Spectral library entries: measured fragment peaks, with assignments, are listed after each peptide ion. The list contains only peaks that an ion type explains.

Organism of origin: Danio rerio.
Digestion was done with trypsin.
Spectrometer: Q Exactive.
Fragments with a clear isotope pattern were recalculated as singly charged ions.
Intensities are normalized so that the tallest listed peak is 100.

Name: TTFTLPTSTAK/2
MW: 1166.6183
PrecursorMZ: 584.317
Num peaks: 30
120.08 77 F immonium
129.10 11 y1-H2O
130.09 42 y1-NH3
147.11 9 y1
171.11 3 internal PT-CO
175.11 31 a2
176.11 6 a2 isotope
185.09 20 b2-H2O
186.09 2 b2-H2O isotope
199.11 3 internal PT
200.14 6 y2-H2O
201.12 6 y2-NH3
203.10 26 b2
218.15 3 y2
221.13 11 internal TF-CO
231.11 10 internal TF-H2O
249.12 12 internal TF
319.20 5 y3
332.16 15 b3-H2O
350.17 5 b3
406.23 5 y4
433.21 9 b4-H2O
458.23 3 internal PTSTA
474.26 3 y9-H2O++
507.27 4 y5
586.32 4 y6-H2O
604.33 100 y6
717.42 23 y7
818.46 36 y8
965.53 36 y9
Reliability: 99%

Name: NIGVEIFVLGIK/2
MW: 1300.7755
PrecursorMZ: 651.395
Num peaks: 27
120.08 9 F immonium
129.10 8 y1-H2O
130.09 4 y1-NH3
147.11 7 y1
157.10 3 internal GV
171.11 1 internal IG
200.14 100 a2
211.11 3 b2-NH3
228.13 32 b2
260.20 1 y2
261.16 2 internal IF
268.13 3 b3-NH3
270.18 3 internal IGV
285.16 15 b3
286.14 4 internal GVE
317.22 9 y3
342.20 2 internal VEI
390.20 3 internal EIF
399.22 3 internal IGVE
430.30 12 y4
489.27 3 internal VEIF
529.37 4 y5
676.44 7 y6
789.52 8 y7
918.57 20 y8
1017.63 3 y9
1074.65 47 y10
Reliability: 99%

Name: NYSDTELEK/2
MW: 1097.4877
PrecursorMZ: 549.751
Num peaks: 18
102.06 12 E immonium
129.10 37 y1-H2O
130.09 19 y1-NH3
136.08 77 Y immonium
147.11 37 y1
250.12 100 a2
258.14 11 y2-H2O
261.09 9 b2-NH3
276.16 16 y2
278.11 14 b2
304.11 5 internal SDT
389.24 14 y3
433.15 7 internal SDTE
518.28 4 y4
619.33 22 y5
734.36 22 y6
803.37 4 y7-H2O
821.39 82 y7
Reliability: 99%

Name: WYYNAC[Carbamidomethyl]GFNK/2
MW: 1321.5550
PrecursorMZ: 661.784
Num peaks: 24
120.08 9 F immonium
129.10 27 y1-H2O
130.09 12 y1-NH3
136.08 94 Y immonium
147.11 20 y1
159.09 100 W immonium
244.13 4 y2-NH3
261.16 18 y2
278.11 6 internal YN
322.15 86 a2
349.15 3 internal YNA
350.15 20 b2
365.13 3 internal C[Carbamidomethyl]GF
408.22 6 y3
465.24 16 y4
608.25 3 y5-NH3
625.27 14 y5
653.27 4 precursor-NH3++
696.32 20 y6
793.32 4 y7-NH3
810.36 34 y7
956.39 3 y8-NH3
973.42 69 y8
1136.49 18 y9
Reliability: 99%

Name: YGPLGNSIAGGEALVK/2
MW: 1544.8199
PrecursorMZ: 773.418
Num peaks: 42
101.07 7 internal AG-CO
102.06 4 E immonium
127.09 10 internal GP-CO
129.07 4 internal AG
129.10 30 y1-H2O
130.09 16 y1-NH3
136.08 30 Y immonium
147.11 35 y1
155.08 20 internal GP
173.13 8 internal SI-CO
183.15 58 internal PL-CO
185.16 8 internal LV-CO
201.12 7 internal SI
211.14 19 internal PL
213.16 4 internal LV
221.09 7 b2
228.17 4 y2-H2O
246.18 24 y2
258.11 6 internal GEA
268.16 19 internal GPL
315.13 6 internal AGGE
318.14 35 b3
325.19 8 internal GPLG
359.26 8 y3
382.21 9 internal PLGN
403.23 24 a4
430.30 16 y4
431.23 6 b4
460.25 16 a5
488.25 6 b5
585.27 14 b6-NH3
616.36 6 y6
673.39 38 y7
744.42 81 y8
857.51 31 y9
944.54 39 y10
1058.58 37 y11
1115.60 100 y12
1228.68 20 y13
1308.71 13 y14-NH3
1325.74 75 y14
1382.76 17 y15
Reliability: 99%